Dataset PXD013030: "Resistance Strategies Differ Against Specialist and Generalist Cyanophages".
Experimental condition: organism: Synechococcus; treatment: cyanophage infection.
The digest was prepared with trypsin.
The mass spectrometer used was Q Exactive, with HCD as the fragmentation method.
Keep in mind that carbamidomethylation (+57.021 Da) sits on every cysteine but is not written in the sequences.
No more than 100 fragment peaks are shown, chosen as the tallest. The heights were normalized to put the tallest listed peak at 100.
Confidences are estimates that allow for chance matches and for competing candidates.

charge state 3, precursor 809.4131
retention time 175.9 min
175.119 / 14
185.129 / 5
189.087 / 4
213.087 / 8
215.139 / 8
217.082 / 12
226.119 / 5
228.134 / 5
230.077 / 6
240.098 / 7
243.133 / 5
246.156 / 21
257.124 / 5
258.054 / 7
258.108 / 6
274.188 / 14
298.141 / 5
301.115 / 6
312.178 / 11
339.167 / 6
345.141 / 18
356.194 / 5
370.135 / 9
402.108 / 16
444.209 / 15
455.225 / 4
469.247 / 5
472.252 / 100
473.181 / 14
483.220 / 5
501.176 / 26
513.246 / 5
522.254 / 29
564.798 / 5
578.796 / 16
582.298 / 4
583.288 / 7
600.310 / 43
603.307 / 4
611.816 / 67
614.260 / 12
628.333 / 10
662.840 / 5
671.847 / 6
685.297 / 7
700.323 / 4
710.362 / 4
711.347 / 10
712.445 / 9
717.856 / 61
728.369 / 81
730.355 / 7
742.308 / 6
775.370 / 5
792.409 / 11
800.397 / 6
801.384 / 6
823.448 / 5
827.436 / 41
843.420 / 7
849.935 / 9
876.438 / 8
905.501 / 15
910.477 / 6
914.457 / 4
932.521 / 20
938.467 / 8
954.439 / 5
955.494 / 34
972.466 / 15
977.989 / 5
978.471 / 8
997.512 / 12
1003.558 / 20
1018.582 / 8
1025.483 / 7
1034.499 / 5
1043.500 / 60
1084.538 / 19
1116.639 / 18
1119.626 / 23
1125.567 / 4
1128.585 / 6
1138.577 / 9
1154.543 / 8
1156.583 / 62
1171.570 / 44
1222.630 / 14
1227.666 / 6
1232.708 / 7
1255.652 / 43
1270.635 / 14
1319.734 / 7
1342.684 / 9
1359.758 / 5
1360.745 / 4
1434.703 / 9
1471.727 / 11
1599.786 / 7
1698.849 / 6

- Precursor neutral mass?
  Computed: 2425.217 Da. Method: (m/z − 1.00728) × 3.

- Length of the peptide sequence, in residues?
  Residue count: 21.

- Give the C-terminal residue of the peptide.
  Arginine, i.e. R.

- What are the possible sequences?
  EITDRDLEAIVSEQVQQPEAR
Probability: 99%

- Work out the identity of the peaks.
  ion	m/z
y1	175.119
AI internal	185.129
TD-CO internal	189.087
a2	215.139
TD internal	217.082
QP internal	226.119
QV internal	228.134
EQ-H2O internal	240.098
b2	243.133
y2	246.156
QQ internal	257.124
EQ internal	258.108
PEA internal	298.141
SEQ internal	345.141
QVQ internal	356.194
VSEQ internal	444.209
y4-NH3	455.225
y8-H2O(2+)	469.247
y4	472.252
QQPE internal	483.220
b9-H2O(2+)	513.246
b9(2+)	522.254
b10(2+)	578.796
y5-H2O	582.298
y5-NH3	583.288
y5	600.310
b11(2+)	628.333
b12-H2O(2+)	662.840
b12(2+)	671.847
y6-H2O	710.362
y6-NH3	711.347
y6	728.369
y14(2+)	792.409
b14(2+)	800.397
y7	827.436
b7	843.420
b15(2+)	849.935
y8-NH3	938.467
y8	955.494
b8	972.466
b17(2+)	977.989
b9-H2O	1025.483
b9	1043.500
y9	1084.538
a10	1128.585
b10-H2O	1138.577
y10-NH3	1154.543
b10	1156.583
y10	1171.570
a11	1227.666
b11	1255.652
y11	1270.635
b12	1342.684
b13	1471.727
b14	1599.786
b15	1698.849

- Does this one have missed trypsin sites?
  The chain stayed uncut after R5, which makes 1.

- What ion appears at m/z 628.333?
  The ion observed at m/z 628.333 is b11(2+). It represents the first 11 residues (EITDRDLEAIV), charge 2+.

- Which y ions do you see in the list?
  y1, y2, y4, y5, y6, y7, y8, y9, y10, y11 and y14.